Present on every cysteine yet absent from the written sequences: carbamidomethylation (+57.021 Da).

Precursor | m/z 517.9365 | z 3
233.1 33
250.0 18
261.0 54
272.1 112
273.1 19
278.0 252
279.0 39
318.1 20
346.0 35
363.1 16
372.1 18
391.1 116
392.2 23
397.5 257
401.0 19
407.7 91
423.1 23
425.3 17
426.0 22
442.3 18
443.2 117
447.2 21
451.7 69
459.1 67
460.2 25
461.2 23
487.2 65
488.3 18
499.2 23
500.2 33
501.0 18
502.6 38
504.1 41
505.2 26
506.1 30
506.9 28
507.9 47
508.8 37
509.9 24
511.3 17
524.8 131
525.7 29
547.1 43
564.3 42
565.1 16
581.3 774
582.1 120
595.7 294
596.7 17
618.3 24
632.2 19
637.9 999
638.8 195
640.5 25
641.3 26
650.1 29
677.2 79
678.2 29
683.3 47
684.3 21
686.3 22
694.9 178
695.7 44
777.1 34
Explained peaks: 261.0 is b2-NH3 | 272.1 is y2 | 278.0 is b2 | 391.1 is b3 | 392.2 is b3 isotope | 407.7 is y6++ | 443.2 is y7++ | 487.2 is b4-NH3 | 488.3 is b4-NH3 isotope | 504.1 is b4 | 524.8 is y8++ | 581.3 is y9++ | 637.9 is y10++ | 677.2 is y5 | 678.2 is y5 isotope | 694.9 is y11++
First choice: YNILYAHYIEPR (very likely) or YNILYAHYLEPR (long shot)
I/L variants: identical fragment masses.
Modified residues: none
Theoretical neutral mass: 1550.7882 Da
Precursor error: -0.3 ppm
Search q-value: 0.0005
Neutral mass: 1550.788 Da
Order not shown by the fragments: Y8-E10, P11-R12

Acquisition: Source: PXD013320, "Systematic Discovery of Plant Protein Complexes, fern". The specimen is from Ceratopteris richardii. Enzyme: trypsin. Instrument for these spectra: Orbitrap Fusion. Fragment m/z values are accurate only to about 0.5.